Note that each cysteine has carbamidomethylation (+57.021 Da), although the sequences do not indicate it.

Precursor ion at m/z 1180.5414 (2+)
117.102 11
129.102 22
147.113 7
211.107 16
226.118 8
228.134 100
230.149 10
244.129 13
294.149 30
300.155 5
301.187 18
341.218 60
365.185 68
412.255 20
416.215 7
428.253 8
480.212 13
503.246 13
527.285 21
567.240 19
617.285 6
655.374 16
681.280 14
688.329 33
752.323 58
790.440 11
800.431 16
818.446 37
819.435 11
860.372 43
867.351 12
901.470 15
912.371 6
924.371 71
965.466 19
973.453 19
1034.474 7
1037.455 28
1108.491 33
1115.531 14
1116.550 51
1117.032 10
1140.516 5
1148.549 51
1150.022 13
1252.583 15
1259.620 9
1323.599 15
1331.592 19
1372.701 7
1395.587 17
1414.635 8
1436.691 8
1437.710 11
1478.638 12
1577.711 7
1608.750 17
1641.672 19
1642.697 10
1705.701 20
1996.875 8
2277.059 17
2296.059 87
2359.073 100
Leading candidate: VQLADKYM(+15.99)SEAALGDANSDAM(+15.99)K
Reliability: 0.99
Next best: none
Modified residues: oxidation on M8 and oxidation on M21 | Chemical formula: C97H158N26O38S2 | Matched intensity: 67% | Backbone bonds with an ion: 18 of 21 | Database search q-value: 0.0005 | Taxon: Brachypodium distachyon | Observed mass: 2359.068 Da | Stretches of unproven order: V1-Q2, S9-A11
Peak annotations:
m/z 147.113: y1
m/z 294.149: y2
m/z 365.185: y3
m/z 480.212: y4
m/z 567.240: y5
m/z 681.280: y6
m/z 752.323: y7
m/z 867.351: y8
m/z 924.371: y9
m/z 1037.455: y10
m/z 1108.491: y11
m/z 1395.587: y14
m/z 1705.701: y16
m/z 228.134: b2
m/z 341.218: b3
m/z 412.255: b4
m/z 527.285: b5
m/z 655.374: b6
m/z 818.446: b7
m/z 965.466: b8
m/z 1252.583: b11
m/z 1436.691: b13
m/z 1608.750: b15
m/z 129.102: y1-H2O
m/z 230.149: y2-CH4SO
m/z 301.187: y3-CH4SO
m/z 416.215: y4-CH4SO
m/z 503.246: y5-CH4SO
m/z 617.285: y6-CH4SO
m/z 688.329: y7-CH4SO
m/z 860.372: y9-CH4SO
m/z 973.453: y10-CH4SO
m/z 1115.531: y12-CH4SO
m/z 1478.638: y15-CH4SO
m/z 211.107: b2-NH3
m/z 800.431: b7-H2O
m/z 1259.620: b12-CH4SO
m/z 1372.701: b13-CH4SO
m/z 790.440: a7
m/z 244.129: internal DK
m/z 300.155: internal LAD
m/z 428.253: internal LADK

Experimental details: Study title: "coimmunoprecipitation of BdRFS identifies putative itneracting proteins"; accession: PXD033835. The sample is from Brachypodium distachyon. Experimental condition: material: leaf; health: healthy; extract: co-immunoprecipitation eluate, in-gel trypsin digest. The enzyme used for digestion was trypsin. Instrument: Q Exactive HF. Charge deconvolution was applied to those fragments whose charge was readable.